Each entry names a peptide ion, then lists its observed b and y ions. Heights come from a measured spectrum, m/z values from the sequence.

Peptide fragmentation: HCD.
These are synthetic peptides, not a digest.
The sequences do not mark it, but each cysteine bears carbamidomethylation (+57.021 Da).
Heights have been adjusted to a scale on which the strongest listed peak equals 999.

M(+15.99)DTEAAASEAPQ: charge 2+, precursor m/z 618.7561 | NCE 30
147.08  170 [y1],
244.13  999 [y2],
263.07  30 [b2],
315.17  80 [y3],
364.12  20 [b3],
493.16  20 [b4],
531.24  30 [y5],
564.20  40 [b5],
602.28  30 [y6],
635.23  60 [b6],
706.27  70 [b7],
793.30  10 [b8],
922.35  30 [b9],
993.38  40 [b10]

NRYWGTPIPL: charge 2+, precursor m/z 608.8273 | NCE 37
229.15  999 [y2],
271.15  30 [b2],
389.69  20 [b6^2],
434.21  20 [b3],
620.29  30 [b4],
677.32  40 [b5],
778.36  140 [b6],
875.42  50 [b7],
988.50  200 [b8]

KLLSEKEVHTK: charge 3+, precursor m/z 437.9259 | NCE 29
147.11  170 [y1],
242.19  50 [b2],
242.65  20 [y4^2],
248.16  230 [y2],
307.17  30 [y5^2],
355.27  60 [b3],
371.22  90 [y6^2],
385.22  170 [y3],
414.74  30 [b7^2],
435.74  30 [y7^2],
442.30  30 [b4],
479.25  330 [y8^2],
484.29  210 [y4],
532.81  120 [b9^2],
535.80  719 [y9^2],
571.34  120 [b5],
583.33  320 [b10^2],
592.34  999 [y10^2],
613.33  410 [y5],
699.44  40 [b6],
741.43  130 [y6],
870.47  40 [y7],
927.55  20 [b8],
957.50  160 [y8]

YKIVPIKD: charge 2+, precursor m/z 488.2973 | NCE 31
134.04  30 [y1],
262.14  559 [y2],
292.17  420 [b2],
375.22  50 [y3],
405.25  250 [b3],
406.77  100 [y7^2],
472.28  999 [y4],
504.32  170 [b4],
571.34  280 [y5],
601.37  60 [b5],
684.43  340 [y6],
714.45  130 [b6],
812.52  60 [y7]

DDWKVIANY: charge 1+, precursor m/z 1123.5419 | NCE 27
296.12  40 [y2],
417.14  270 [b3],
545.24  250 [b4],
644.30  999 [b5],
707.41  90 [y6],
757.39  579 [b6],
828.43  310 [b7],
893.49  170 [y7],
942.47  170 [b8],
1008.51  30 [y8]

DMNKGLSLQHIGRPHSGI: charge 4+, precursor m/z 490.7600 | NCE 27
132.10  282 [y1],
189.12  51 [y2],
247.07  102 [b2],
276.16  51 [y3],
325.18  51 [y9^3],
361.12  26 [b3],
362.20  77 [y7^2],
373.68  26 [b7^2],
405.56  102 [y11^3],
418.74  128 [y8^2],
434.57  256 [y12^3],
484.26  77 [b13^3],
487.27  666 [y9^2],
489.21  51 [b4],
510.27  26 [y5],
533.97  179 [y15^3],
546.23  128 [b5],
551.30  333 [y10^2],
562.29  205 [b15^3],
562.78  77 [b10^2],
571.99  999 [y16^3],
591.31  102 [b16^3],
607.84  282 [y11^2],
610.31  538 [b17^3],
615.67  154 [y17^3],
619.32  77 [b11^2],
651.36  640 [y12^2],
659.32  128 [b6],
707.90  77 [y13^2],
723.39  179 [y7],
736.41  256 [y14^2],
746.35  154 [b7],
836.47  77 [y8],
859.43  51 [b8]

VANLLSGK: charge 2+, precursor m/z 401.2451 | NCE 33
147.11  190 [y1],
171.11  350 [b2],
204.13  290 [y2],
285.16  160 [b3],
291.17  999 [y3],
404.25  539 [y4],
517.33  220 [y5],
631.38  450 [y6],
702.41  589 [y7]

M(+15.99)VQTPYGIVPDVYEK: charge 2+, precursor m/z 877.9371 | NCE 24
147.11  30 [y1],
247.11  210 [b2],
276.16  40 [y2],
375.17  330 [b3],
439.22  140 [y3],
476.22  549 [b4],
538.29  50 [y4],
640.33  110 [y11^2],
653.31  10 [y5],
690.86  50 [y12^2],
736.33  40 [b6],
750.37  629 [y6],
754.89  80 [y13^2],
793.35  20 [b7],
849.44  290 [y7],
906.44  110 [b8],
962.52  50 [y8],
1005.51  190 [b9],
1019.54  140 [y9],
1182.60  50 [y10],
1279.66  999 [y11],
1316.66  40 [b12],
1380.70  250 [y12],
1479.72  10 [b13],
1508.76  90 [y13]

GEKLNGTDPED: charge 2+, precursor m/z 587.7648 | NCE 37
134.04  230 [y1],
187.07  110 [b2],
263.09  140 [y2],
315.17  90 [b3],
360.14  999 [y3],
408.20  30 [b8^2],
428.25  370 [b4],
475.17  80 [y4],
542.29  130 [b5],
599.31  60 [b6],
700.36  50 [b7],
815.39  500 [b8],
912.44  20 [b9],
988.46  30 [y9]

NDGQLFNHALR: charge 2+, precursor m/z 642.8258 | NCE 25
175.12  110 [y1],
230.08  210 [b2],
287.10  70 [b3],
288.20  100 [y2],
359.24  90 [y3],
415.16  250 [b4],
435.75  60 [y7^2],
496.30  150 [y4],
499.78  60 [y8^2],
528.29  999 [y9^2],
585.80  320 [y10^2],
610.34  280 [y5],
675.31  50 [b6],
757.41  589 [y6],
789.35  20 [b7],
870.49  480 [y7],
926.41  70 [b8],
997.45  60 [b9],
998.55  60 [y8],
1055.57  140 [y9],
1110.53  80 [b10],
1170.60  10 [y10]